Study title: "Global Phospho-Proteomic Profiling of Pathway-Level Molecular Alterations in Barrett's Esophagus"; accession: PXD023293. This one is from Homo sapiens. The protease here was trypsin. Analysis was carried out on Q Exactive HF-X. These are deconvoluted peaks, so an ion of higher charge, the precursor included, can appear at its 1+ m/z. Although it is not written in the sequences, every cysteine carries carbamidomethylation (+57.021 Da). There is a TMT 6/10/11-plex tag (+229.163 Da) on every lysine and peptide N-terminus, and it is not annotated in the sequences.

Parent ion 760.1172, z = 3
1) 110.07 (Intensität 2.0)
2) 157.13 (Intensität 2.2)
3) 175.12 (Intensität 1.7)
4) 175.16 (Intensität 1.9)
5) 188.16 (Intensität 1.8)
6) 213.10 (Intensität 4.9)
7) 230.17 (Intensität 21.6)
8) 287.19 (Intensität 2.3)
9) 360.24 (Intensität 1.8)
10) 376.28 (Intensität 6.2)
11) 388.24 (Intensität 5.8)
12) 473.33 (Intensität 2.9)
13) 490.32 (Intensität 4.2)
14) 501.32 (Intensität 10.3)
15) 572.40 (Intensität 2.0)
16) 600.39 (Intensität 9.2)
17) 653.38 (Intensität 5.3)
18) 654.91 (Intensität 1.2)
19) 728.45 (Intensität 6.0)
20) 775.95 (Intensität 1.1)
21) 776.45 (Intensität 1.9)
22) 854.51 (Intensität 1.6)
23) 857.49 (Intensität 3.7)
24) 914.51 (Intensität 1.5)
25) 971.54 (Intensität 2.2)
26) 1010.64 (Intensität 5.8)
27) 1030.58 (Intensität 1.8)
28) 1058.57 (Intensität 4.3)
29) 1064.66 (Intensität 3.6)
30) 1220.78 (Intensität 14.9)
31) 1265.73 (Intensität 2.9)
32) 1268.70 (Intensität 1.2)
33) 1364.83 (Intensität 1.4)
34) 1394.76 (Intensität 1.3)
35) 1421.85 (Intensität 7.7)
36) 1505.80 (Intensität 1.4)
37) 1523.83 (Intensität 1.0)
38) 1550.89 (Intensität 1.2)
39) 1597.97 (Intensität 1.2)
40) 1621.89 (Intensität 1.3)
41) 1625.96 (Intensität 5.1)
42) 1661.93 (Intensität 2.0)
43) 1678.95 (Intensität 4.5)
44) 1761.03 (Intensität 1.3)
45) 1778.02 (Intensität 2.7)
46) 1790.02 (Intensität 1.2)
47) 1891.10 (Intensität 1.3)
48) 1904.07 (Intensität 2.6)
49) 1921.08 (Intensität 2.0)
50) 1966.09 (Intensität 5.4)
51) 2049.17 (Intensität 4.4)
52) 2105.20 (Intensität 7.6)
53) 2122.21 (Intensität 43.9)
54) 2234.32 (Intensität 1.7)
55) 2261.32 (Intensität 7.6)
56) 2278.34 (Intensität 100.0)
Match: GTLVQEGGSPIKYNK (very strong)
Modified residues: only the fixed ones
Precursor error: -0.2 ppm
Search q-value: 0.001
From protein: Succinyl-CoA:3-ketoacid coenzyme A transferase 1, mitochondrial (OXCT1, P55809)
Measured neutral mass: 2277.330 Da
Termini: one end was not made by the enzyme
Ion assignments:
  2278.34 precursor+
  230.17 cleaved tag
  1220.78 y6+
  501.32 b3+
  600.39 b4+
  1421.85 y9+
  376.28 y1+
  728.45 b5+
  1010.64 y4+
  388.24 b2+
  653.38 y3+
  1625.96 b12+
  1678.95 y11+
  1058.57 b9+
  490.32 y2+
  857.49 b6+
  473.33 a3+
  1778.02 y12+
  287.19 b1+
  971.54 b8+
  1661.93 y11-NH3+
  572.40 a4+
  776.45 y10++ isotope
  1030.58 a9+
  360.24 a2+
  914.51 b7+
  1364.83 y8+
  1891.10 y13+
  1597.97 a12+
  1268.70 b11+
  1550.89 y10+
  775.95 y10++